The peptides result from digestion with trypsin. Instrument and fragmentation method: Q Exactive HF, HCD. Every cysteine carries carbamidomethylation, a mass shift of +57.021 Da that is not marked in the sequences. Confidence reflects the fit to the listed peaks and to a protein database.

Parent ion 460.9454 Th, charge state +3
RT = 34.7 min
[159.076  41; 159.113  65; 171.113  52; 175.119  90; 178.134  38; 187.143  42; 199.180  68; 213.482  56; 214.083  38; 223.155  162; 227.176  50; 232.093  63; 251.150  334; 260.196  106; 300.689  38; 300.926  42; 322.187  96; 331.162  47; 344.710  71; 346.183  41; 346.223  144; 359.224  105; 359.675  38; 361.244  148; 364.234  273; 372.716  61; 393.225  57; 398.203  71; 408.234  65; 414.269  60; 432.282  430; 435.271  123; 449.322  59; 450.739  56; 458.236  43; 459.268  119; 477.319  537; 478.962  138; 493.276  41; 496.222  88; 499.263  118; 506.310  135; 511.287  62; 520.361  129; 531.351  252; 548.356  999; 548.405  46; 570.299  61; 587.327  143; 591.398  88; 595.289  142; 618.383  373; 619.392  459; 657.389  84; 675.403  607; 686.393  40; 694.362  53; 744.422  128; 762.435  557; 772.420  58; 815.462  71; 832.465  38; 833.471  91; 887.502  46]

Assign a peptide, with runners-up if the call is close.
1. HLLLAASGSVATIK (99%)

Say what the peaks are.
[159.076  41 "internal-AS"; 159.113  65 "?"; 171.113  52 "internal-VA"; 175.119  90 "?"; 178.134  38 "?"; 187.143  42 "?"; 199.180  68 "internal-LL-CO"; 213.482  56 "?"; 214.083  38 "internal-SGS-H2O"; 223.155  162 "a2"; 227.176  50 "internal-LL"; 232.093  63 "internal-SGS"; 251.150  334 "b2"; 260.196  106 "y2"; 300.689  38 "y6-H2O++"; 300.926  42 "?"; 322.187  96 "?"; 331.162  47 "internal-SGSV"; 344.710  71 "b7-H2O++"; 346.183  41 "?"; 346.223  144 "b3-H2O"; 359.224  105 "?"; 359.675  38 "?"; 361.244  148 "y3"; 364.234  273 "b3"; 372.716  61 "y8-H2O++"; 393.225  57 "?"; 398.203  71 "?"; 408.234  65 "y9-H2O++"; 414.269  60 "y4-H2O"; 432.282  430 "y4"; 435.271  123 "?"; 449.322  59 "a4"; 450.739  56 "?"; 458.236  43 "?"; 459.268  119 "?"; 477.319  537 "b4"; 478.962  138 "?"; 493.276  41 "?"; 496.222  88 "?"; 499.263  118 "?"; 506.310  135 "?"; 511.287  62 "?"; 520.361  129 "a5"; 531.351  252 "y5"; 548.356  999 "b5"; 548.405  46 "?"; 570.299  61 "?"; 587.327  143 "?"; 591.398  88 "a6"; 595.289  142 "?"; 618.383  373 "y6"; 619.392  459 "b6"; 657.389  84 "y7-H2O"; 675.403  607 "y7"; 686.393  40 "?"; 694.362  53 "?"; 744.422  128 "y8-H2O"; 762.435  557 "y8"; 772.420  58 "?"; 815.462  71 "y9-H2O"; 832.465  38 "b9-H2O"; 833.471  91 "y9"; 887.502  46 "?"]